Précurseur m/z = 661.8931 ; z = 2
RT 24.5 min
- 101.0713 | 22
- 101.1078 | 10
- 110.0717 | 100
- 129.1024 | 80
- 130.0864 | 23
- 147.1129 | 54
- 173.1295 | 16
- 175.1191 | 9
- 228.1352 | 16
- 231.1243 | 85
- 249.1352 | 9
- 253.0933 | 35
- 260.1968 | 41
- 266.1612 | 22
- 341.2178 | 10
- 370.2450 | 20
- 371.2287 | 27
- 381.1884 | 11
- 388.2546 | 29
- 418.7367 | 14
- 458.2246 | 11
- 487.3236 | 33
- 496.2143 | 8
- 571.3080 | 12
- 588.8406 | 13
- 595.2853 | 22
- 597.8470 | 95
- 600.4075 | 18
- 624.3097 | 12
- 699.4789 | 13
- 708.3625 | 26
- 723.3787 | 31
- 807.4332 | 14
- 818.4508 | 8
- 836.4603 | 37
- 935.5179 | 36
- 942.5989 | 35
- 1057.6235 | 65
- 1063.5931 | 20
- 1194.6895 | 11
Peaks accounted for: Q immonium 101.0713 | a1 101.1078 | H immonium 110.0717 | y1-H2O 129.1024 | y1-NH3 130.0864 | y1 147.1129 | int(VQ) 228.1352 | b2-NH3 249.1352 | int(HD) 253.0933 | y2 260.1968 | b2 266.1612 | int(IVQ) 341.2178 | y3-H2O 370.2450 | y3-NH3 371.2287 | b3 381.1884 | y3 388.2546 | b8++ 418.7367 | y4 487.3236 | b11++ 588.8406 | y11++ 597.8470 | y5 600.4075 | b6 624.3097 | y6 699.4789 | b7 723.3787 | b8-H2O 818.4508 | b8 836.4603 | y9 942.5989 | y10 1057.6235 | b10 1063.5931 | y11 1194.6895
Sequence: KHDGSVVIVQLK (prob. 0.99)
Elemental formula: C59H103N17O17; Calculated monoisotopic mass: 1321.7718 Da; Precursor mass error: -0.1 ppm; Matched intensity: 79%; Bonds covered: 9 of 11; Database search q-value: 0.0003; Organism: Trichuris suis; Precursor neutral mass: 1321.772 Da; Residues whose order the peaks leave open: G4-V6

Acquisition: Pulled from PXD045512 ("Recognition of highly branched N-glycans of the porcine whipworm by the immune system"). The sample was prepared from Trichuris suis. Proteins were proteolysed with trypsin. MS/MS acquired on Q Exactive.